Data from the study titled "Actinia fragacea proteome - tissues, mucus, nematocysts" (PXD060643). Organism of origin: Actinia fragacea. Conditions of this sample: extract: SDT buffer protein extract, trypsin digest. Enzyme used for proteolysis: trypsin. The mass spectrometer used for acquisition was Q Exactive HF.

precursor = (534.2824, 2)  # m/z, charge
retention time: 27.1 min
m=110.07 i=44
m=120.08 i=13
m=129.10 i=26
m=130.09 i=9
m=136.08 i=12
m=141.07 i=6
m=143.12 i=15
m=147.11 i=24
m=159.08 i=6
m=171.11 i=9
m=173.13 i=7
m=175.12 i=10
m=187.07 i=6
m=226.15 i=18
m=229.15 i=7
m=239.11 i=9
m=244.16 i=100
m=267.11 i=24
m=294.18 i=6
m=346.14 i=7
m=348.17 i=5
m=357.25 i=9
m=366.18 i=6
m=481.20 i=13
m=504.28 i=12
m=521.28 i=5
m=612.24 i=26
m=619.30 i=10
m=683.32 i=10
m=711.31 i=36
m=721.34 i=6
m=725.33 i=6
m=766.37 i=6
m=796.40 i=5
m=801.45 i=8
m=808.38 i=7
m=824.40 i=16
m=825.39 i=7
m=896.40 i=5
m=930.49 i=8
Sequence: HEVDMVLPK, confident
Calculated mass: 1066.5481 Da | Neutral mass: 1066.550 Da | Stretches of unproven order: none
Peak identities: imm(H) = 110.07, y1-H2O = 129.10, y1-NH3 = 130.09, y1 = 147.11, y2-H2O = 226.15, a2 = 239.11, y2 = 244.16, b2 = 267.11, y5^2+ = 294.18, internal VDM = 346.14, b3-H2O = 348.17, y3 = 357.25, b3 = 366.18, b4 = 481.20, b5 = 612.24, a6 = 683.32, b6 = 711.31, a7 = 796.40, y7 = 801.45, b7 = 824.40, y8 = 930.49